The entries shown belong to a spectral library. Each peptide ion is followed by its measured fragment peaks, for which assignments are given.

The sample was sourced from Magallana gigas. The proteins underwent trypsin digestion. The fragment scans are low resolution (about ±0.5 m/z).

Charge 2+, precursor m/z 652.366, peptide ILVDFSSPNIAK
[199.24, 12] a2
[218.12, 8] y2
[227.19, 29] b2
[326.37, 10] b3
[376.33, 4]
[389.32, 9]
[390.31, 10]
[441.34, 17] b4
[454.31, 9]
[475.36, 6]
[489.30, 12]
[502.41, 5]
[503.35, 6]
[521.17, 6]
[529.17, 5]
[530.37, 6]
[539.35, 29] y10^2
[542.34, 38] y5
[543.43, 8] y5+i
[558.10, 4]
[560.37, 9] a5
[561.36, 5]
[565.87, 9]
[587.38, 7]
[588.36, 29] b5
[589.33, 7] b5+i
[596.06, 12] y11^2
[606.47, 5]
[608.61, 4]
[616.45, 7]
[620.15, 4]
[624.48, 5]
[625.65, 7]
[626.32, 6]
[629.43, 50] y6
[630.46, 15] y6+i
[631.49, 10]
[633.49, 5]
[634.37, 26]
[635.06, 20]
[637.30, 13]
[639.76, 8]
[640.56, 16]
[642.74, 22]
[643.54, 43] precursor-18^2
[657.41, 5] b6-18
[674.25, 4]
[675.40, 17] b6
[695.61, 5]
[696.59, 8]
[716.43, 77] y7
[717.40, 19] y7+i
[720.52, 4]
[742.58, 42]
[744.43, 9] b7-18
[745.43, 6]
[754.25, 5]
[762.54, 11] b7
[763.55, 7] b7+i
[776.82, 7]
[780.64, 5]
[781.64, 5]
[782.54, 6]
[788.79, 6]
[789.73, 30]
[790.54, 12]
[793.09, 12]
[797.38, 4]
[800.54, 7]
[801.72, 6]
[826.85, 5]
[831.57, 5]
[832.53, 11]
[833.49, 11]
[838.56, 5]
[839.55, 6]
[849.55, 10]
[863.50, 40] y8
[864.45, 14] y8+i
[870.54, 5]
[874.63, 5]
[878.95, 5]
[896.59, 5]
[903.60, 5]
[913.59, 9]
[914.57, 11]
[945.59, 5]
[946.60, 5]
[978.51, 81] y9
[979.43, 22] y9+i
[1016.56, 6]
[1017.59, 6]
[1044.56, 8]
[1045.60, 5]
[1077.53, 100] y10
[1078.55, 38] y10+i
[1086.57, 18] b10
[1087.57, 11] b10+i
[1157.61, 9] b11
[1158.61, 4] b11+i
Match confidence: 99%

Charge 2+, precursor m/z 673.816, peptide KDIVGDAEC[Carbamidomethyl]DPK
[204.10, 7]
[226.18, 5]
[227.21, 3]
[242.26, 4]
[244.22, 28] y2 or b2
[245.22, 3]
[300.22, 5]
[301.31, 4]
[319.24, 13]
[327.40, 3]
[355.43, 3]
[357.27, 6] b3
[358.35, 2]
[396.28, 3]
[411.34, 3]
[414.25, 8]
[424.33, 4]
[428.34, 5] a4
[430.24, 3]
[432.31, 8]
[442.28, 4]
[444.25, 4]
[446.30, 10] y8^2
[448.28, 5]
[452.32, 3]
[456.41, 6] b4
[459.28, 5]
[470.27, 9]
[471.34, 5]
[482.23, 4]
[485.28, 2] a5
[499.30, 3]
[500.28, 3]
[502.32, 5]
[503.27, 12]
[504.38, 4]
[519.24, 3] y4
[527.26, 6]
[528.31, 3]
[541.27, 4]
[543.29, 3]
[545.25, 5]
[557.34, 3]
[558.41, 5]
[571.35, 5]
[599.77, 4]
[605.55, 3]
[608.44, 3]
[609.42, 3]
[612.46, 3]
[616.27, 3]
[619.97, 3]
[625.15, 3]
[627.35, 4]
[628.36, 15] b6
[629.34, 8] b6+i
[630.45, 6]
[632.36, 3]
[634.44, 3]
[637.42, 6]
[638.40, 10]
[639.38, 6]
[640.36, 3]
[641.49, 6]
[642.48, 3]
[645.06, 10]
[646.30, 4]
[647.34, 3]
[648.26, 5] y5
[652.50, 6]
[653.58, 5]
[655.37, 39]
[656.37, 49]
[657.36, 17]
[658.33, 3]
[660.84, 4]
[661.71, 5]
[662.62, 7]
[664.09, 14]
[665.05, 22] precursor-18^2
[665.87, 5]
[719.33, 10] y6
[720.49, 4] y6+i
[728.42, 3]
[743.29, 4]
[747.37, 3]
[828.34, 5] b8
[834.34, 3] y7
[891.30, 21] y8
[892.34, 8] y8+i
[908.12, 3]
[990.34, 9] y9
[991.39, 3] y9+i
[1003.43, 3]
[1085.33, 3]
[1086.44, 3]
[1103.41, 100] y10
[1104.41, 43] y10+i
[1218.53, 7] y11
[1219.48, 5] y11+i
Match confidence: 99%

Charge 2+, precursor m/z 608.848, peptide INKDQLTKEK
[204.14, 6]
[215.21, 5]
[243.21, 10]
[291.23, 20]
[292.35, 3]
[347.31, 4]
[357.35, 4]
[404.35, 10] y3
[430.55, 4]
[470.39, 4]
[471.20, 7] b4
[475.27, 14]
[479.44, 17]
[487.91, 73]
[495.51, 7]
[496.23, 4]
[500.49, 3]
[503.39, 3]
[505.31, 23] y4
[506.30, 5] y4+i
[507.31, 4]
[534.75, 4]
[536.52, 5]
[543.26, 20]
[543.88, 15]
[544.99, 4]
[546.24, 5]
[552.36, 41] y9^2
[556.44, 3]
[557.63, 7]
[558.40, 6]
[559.49, 4]
[564.32, 7]
[565.35, 6]
[569.42, 6]
[573.12, 6]
[574.19, 7]
[575.19, 3]
[575.96, 3]
[578.37, 4]
[580.36, 3]
[581.53, 5]
[582.36, 6] b5-17
[583.34, 5]
[586.08, 6]
[586.81, 5]
[587.46, 4]
[588.34, 6]
[590.99, 42]
[591.96, 13]
[594.34, 6]
[596.50, 9]
[597.43, 4]
[599.59, 73] precursor-18^2
[600.48, 100]
[602.09, 4]
[618.40, 22] y5
[619.40, 6] y5+i
[629.24, 4]
[659.45, 8]
[660.41, 3]
[668.83, 3]
[675.43, 5]
[683.79, 3]
[684.48, 4]
[694.44, 4] b6-18
[696.65, 3]
[712.40, 10] b6
[713.49, 3] b6+i
[714.34, 3]
[725.47, 4]
[733.55, 4]
[742.34, 7]
[743.55, 3]
[746.51, 12] y6
[747.53, 5] y6+i
[765.54, 3]
[787.39, 4]
[813.41, 7] b7
[828.47, 3]
[860.55, 13]
[861.50, 4]
[874.59, 5]
[899.48, 4]
[908.56, 5]
[909.47, 4]
[926.55, 12]
[927.55, 4]
[957.47, 10]
[958.55, 4]
[973.49, 4]
[974.54, 25]
[975.50, 13]
[989.35, 9] y8
[990.41, 4] y8+i
[1003.54, 4]
[1013.47, 6]
[1070.54, 3] b9
[1088.66, 5]
[1103.58, 3] y9
Match confidence: 98%

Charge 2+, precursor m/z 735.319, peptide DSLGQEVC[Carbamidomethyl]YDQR
[276.20, 22]
[277.23, 11]
[303.33, 28] y2
[412.42, 19]
[418.30, 18] y3
[440.84, 16]
[448.34, 18]
[474.33, 36]
[475.30, 51]
[501.39, 13] b5
[540.37, 13]
[549.27, 13]
[552.08, 26]
[577.54, 20]
[581.33, 38] y4
[611.41, 17]
[612.33, 18] b6-18
[614.39, 11]
[625.57, 13]
[628.37, 12]
[630.31, 25] b6
[634.35, 55] y10^2
[635.04, 23]
[643.90, 30]
[649.46, 15]
[651.63, 15]
[658.00, 13]
[664.01, 11]
[664.97, 12]
[677.55, 25]
[686.75, 24]
[687.57, 23]
[690.35, 11]
[695.40, 14]
[697.71, 18]
[699.75, 15]
[700.39, 14]
[701.38, 12]
[702.63, 16]
[704.77, 11]
[705.90, 74]
[709.50, 15]
[710.30, 11]
[711.37, 21] b7-18
[712.30, 11] b7-18+i
[717.19, 61]
[718.15, 37]
[719.12, 23]
[723.04, 17]
[724.19, 28]
[726.16, 100] precursor-18^2
[726.99, 43]
[741.35, 20] y5
[742.35, 16]
[776.74, 17]
[788.93, 28]
[796.31, 20]
[821.54, 13]
[823.51, 26]
[824.47, 15]
[837.07, 12]
[839.48, 12]
[840.41, 73] y6
[841.43, 31] y6+i
[845.47, 11]
[846.25, 15]
[847.10, 12]
[871.39, 12] b8-18
[877.75, 16]
[880.48, 56]
[881.43, 44]
[882.16, 24]
[889.35, 14] b8
[891.47, 15]
[892.58, 14]
[905.42, 11]
[931.15, 28]
[965.62, 15]
[969.38, 48] y7
[970.50, 22] y7+i
[992.48, 22]
[993.44, 12]
[995.73, 22]
[1009.42, 15]
[1020.51, 14]
[1021.49, 13]
[1029.58, 24]
[1030.47, 24]
[1052.43, 19] b9
[1055.57, 12]
[1058.13, 25]
[1079.58, 13]
[1097.49, 12] y8
[1102.64, 11]
[1103.59, 13]
[1105.59, 11]
[1154.46, 27] y9
[1155.56, 12] y9+i
[1167.39, 15]
[1184.62, 11]
Match confidence: 99%

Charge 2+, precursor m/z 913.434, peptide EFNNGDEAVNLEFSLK
[347.24, 9] y3
[373.23, 4] b3-18
[494.32, 17] y4
[544.14, 6] b5-18
[623.31, 31] y5
[624.32, 7] y5+i
[625.21, 5]
[642.23, 8]
[643.22, 4]
[659.22, 8] b6-18
[660.23, 5]
[677.28, 4] b6
[718.35, 4]
[736.42, 16] y6
[737.53, 5] y6+i
[741.57, 4]
[743.47, 4]
[757.55, 6]
[761.16, 5]
[766.68, 5]
[770.34, 5]
[771.29, 12]
[772.25, 5]
[775.56, 18] y14^2
[788.20, 12] b7-18
[789.25, 9]
[806.11, 5]
[819.89, 6]
[825.24, 4]
[826.19, 4]
[832.44, 4] y7-18
[833.41, 5] y7-17
[839.58, 4]
[841.35, 5]
[842.32, 17]
[843.38, 8]
[849.14, 6]
[850.44, 100] y7
[851.44, 31] y7+i
[856.66, 4]
[859.32, 18] b8-18
[860.28, 15]
[861.29, 4]
[862.43, 5]
[863.57, 6]
[864.43, 5]
[877.40, 8] b8
[879.69, 5]
[880.52, 4]
[881.54, 8]
[887.04, 9]
[887.88, 4]
[892.37, 5]
[894.76, 4]
[895.67, 38]
[896.52, 13]
[899.54, 4]
[900.78, 7]
[901.67, 5]
[903.88, 5]
[904.58, 6]
[941.36, 10]
[942.34, 4]
[945.47, 19]
[946.43, 8]
[949.50, 41] y8
[950.50, 15] y8+i
[958.37, 8] b9-18
[959.36, 15] b9-17
[960.33, 4] b9-17+i
[976.37, 11] b9
[977.32, 4] b9+i
[1020.50, 35] y9
[1021.50, 17] y9+i
[1046.47, 11]
[1047.46, 6]
[1120.31, 6]
[1121.20, 5]
[1131.68, 4]
[1149.55, 25] y10
[1150.53, 13] y10+i
[1168.42, 5]
[1169.43, 5]
[1173.63, 4]
[1185.40, 9] b11-18
[1186.46, 10] b11-17
[1203.46, 8] b11
[1234.73, 4]
[1246.30, 5]
[1264.53, 10] y11
[1265.67, 6] y11+i
[1280.58, 7]
[1297.45, 4]
[1315.48, 4] b12-17
[1321.60, 16] y12
[1322.70, 10] y12+i
[1332.55, 5] b12
[1435.65, 5] y13
[1436.63, 6]
[1479.59, 4] b13
Match confidence: 99%

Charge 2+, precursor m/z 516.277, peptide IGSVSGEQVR
[175.12, 4] y1
[187.13, 4]
[215.12, 5]
[226.13, 2]
[240.23, 2]
[246.29, 2]
[269.22, 2]
[272.26, 5]
[273.23, 2]
[311.41, 3]
[314.35, 4]
[315.27, 2]
[329.38, 2]
[339.29, 4] b4-18
[345.32, 2]
[357.31, 3] b4
[367.31, 2]
[369.31, 2]
[373.36, 2]
[385.50, 3]
[400.30, 3]
[402.42, 2]
[408.56, 31]
[409.34, 6]
[422.36, 13] y8-18^2
[426.29, 3] b5-18
[428.26, 6]
[429.40, 2]
[430.38, 4]
[431.38, 6]
[443.02, 7]
[444.07, 4]
[445.19, 2]
[449.10, 2]
[454.18, 3]
[456.39, 2]
[457.47, 2]
[459.41, 2]
[472.32, 2]
[474.33, 12]
[475.44, 3]
[479.06, 2]
[480.19, 2]
[481.11, 5]
[482.19, 2]
[483.49, 3]
[488.28, 2]
[489.49, 2]
[495.28, 2]
[496.67, 2]
[498.04, 17]
[499.09, 13]
[500.34, 2]
[501.34, 3] b6
[503.62, 3]
[504.44, 4]
[505.44, 2]
[507.08, 100] precursor-18^2
[507.80, 39]
[509.45, 4]
[531.26, 2]
[541.25, 4]
[550.37, 3]
[556.28, 2]
[558.21, 3]
[561.29, 5]
[584.27, 3]
[587.37, 3]
[588.33, 12] y5
[589.30, 3] y5+i
[603.44, 2]
[604.33, 10]
[605.34, 3]
[629.46, 3]
[657.33, 3] y6-18
[658.27, 2]
[659.35, 4]
[660.36, 5]
[665.22, 2]
[675.36, 24] y6
[676.37, 6] y6+i
[701.46, 3]
[716.43, 9]
[717.40, 13]
[718.41, 3]
[758.29, 3] b8
[759.37, 3]
[772.38, 2]
[774.51, 3]
[788.42, 4]
[815.47, 4]
[816.43, 5]
[817.45, 2]
[831.41, 4]
[857.45, 2] b9
[859.45, 5]
[860.45, 2]
[861.42, 3] y8
[862.46, 2] y8+i
[918.45, 3] y9
Match confidence: 99%